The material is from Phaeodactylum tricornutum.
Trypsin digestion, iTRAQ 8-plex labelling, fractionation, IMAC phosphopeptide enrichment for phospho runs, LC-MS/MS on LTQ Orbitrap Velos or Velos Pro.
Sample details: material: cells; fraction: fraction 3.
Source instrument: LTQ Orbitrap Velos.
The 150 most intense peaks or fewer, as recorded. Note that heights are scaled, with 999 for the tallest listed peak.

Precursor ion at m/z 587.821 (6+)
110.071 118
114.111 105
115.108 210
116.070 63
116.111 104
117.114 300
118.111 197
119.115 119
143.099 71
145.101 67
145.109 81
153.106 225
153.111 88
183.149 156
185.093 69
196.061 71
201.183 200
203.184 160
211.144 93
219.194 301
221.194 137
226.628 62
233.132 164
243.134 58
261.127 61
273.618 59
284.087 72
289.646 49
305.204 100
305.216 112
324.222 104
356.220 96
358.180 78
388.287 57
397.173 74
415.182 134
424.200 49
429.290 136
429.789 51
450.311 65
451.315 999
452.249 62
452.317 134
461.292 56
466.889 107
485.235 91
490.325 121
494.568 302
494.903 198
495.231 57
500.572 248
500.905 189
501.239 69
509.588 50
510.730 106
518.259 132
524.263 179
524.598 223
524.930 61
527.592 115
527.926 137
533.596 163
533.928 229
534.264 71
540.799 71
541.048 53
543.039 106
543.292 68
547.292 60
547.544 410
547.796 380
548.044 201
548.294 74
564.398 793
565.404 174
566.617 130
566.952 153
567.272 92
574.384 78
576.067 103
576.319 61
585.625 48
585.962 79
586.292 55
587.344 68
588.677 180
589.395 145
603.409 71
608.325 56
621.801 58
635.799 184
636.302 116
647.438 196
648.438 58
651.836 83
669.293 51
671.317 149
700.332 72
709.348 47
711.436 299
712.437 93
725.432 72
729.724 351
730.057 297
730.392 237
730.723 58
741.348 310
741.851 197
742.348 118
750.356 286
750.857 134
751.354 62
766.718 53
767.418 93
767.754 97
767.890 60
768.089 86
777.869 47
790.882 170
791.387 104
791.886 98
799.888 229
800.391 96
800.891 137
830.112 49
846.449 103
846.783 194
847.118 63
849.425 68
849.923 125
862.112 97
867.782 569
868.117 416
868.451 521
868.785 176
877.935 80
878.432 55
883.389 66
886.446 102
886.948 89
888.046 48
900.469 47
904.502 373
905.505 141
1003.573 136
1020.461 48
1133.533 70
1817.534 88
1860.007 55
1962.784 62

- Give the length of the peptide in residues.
  Its length is 24 residues.

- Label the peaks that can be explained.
  immonium H 110.071
reporter 114.111
reporter 115.108
reporter 116.111
reporter 117.114
reporter 118.111
reporter 119.115
int(PL-CO) 183.149
int(PL) 211.144
int(LM(ox)-CO) 233.132
int(LE) 243.134
int(LM(ox)) 261.127
tag ion 305.216
y3-CH4SO 2+ 324.222
y3 2+ 356.220
int(PLM(ox)) 358.180
int(LEGD) 415.182
b8 3+ 424.200
y5-CH4SO 2+ 429.290
y5-CH4SO 2+ iso1 429.789
y1 451.315
b1 452.249
y1 iso1 452.317
y5 2+ 461.292
b10 3+ 466.889
int(GK(itraq8)) 490.325
b11 3+ 500.572
b11 3+ iso1 500.905
b11 3+ iso2 501.239
b6 2+ 510.730
b12 3+ 533.596
b12 3+ iso1 533.928
b12 3+ iso2 534.264
y2 564.398
y2 iso1 565.404
b13 3+ 566.617
b13 3+ iso1 566.952
b7 2+ 567.272
b14 3+ 585.625
b14 3+ iso1 585.962
b14 3+ iso2 586.292
int(VGK(itraq8)) 589.395
int(GK(itraq8)L) 603.409
b8 2+ 635.799
b8 2+ iso1 636.302
y3-CH4SO 647.438
y3-CH4SO iso1 648.438
b3 669.293
b9 2+ 671.317
y3 711.436
y3 iso1 712.437
b15 3+ 729.724
b15 3+ iso1 730.057
b15 3+ iso2 730.392
b15 3+ iso3 730.723
b11-H2O 2+ 741.348
b11-H2O 2+ iso1 741.851
b11-H2O 2+ iso2 742.348
b11 2+ 750.356
b11 2+ iso1 750.857
b11 2+ iso2 751.354
b16 3+ 767.418
b16 3+ iso1 767.754
b16 3+ iso2 768.089
b12-H2O 2+ 790.882
b12-H2O 2+ iso1 791.387
b12-H2O 2+ iso2 791.886
b12 2+ 799.888
b12 2+ iso1 800.391
b12 2+ iso2 800.891
b13 2+ 849.425
b13 2+ iso1 849.923
b19 3+ 867.782
b19 3+ iso1 868.117
b19 3+ iso2 868.451
b19 3+ iso3 868.785
b14 2+ 877.935
b14 2+ iso1 878.432
b5 883.389
b6 1020.461
b7 1133.533

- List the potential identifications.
  (itraq8)-M(ox)C(cam)GVDHIHAGTVVGK(itraq8)LEGDPLM(ox)IK(itraq8), near certain, 99%

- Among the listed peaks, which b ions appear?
  b1, b3, b5, b6, b7, b8, b9, b10, b11, b12, b13, b14, b15, b16 and b19.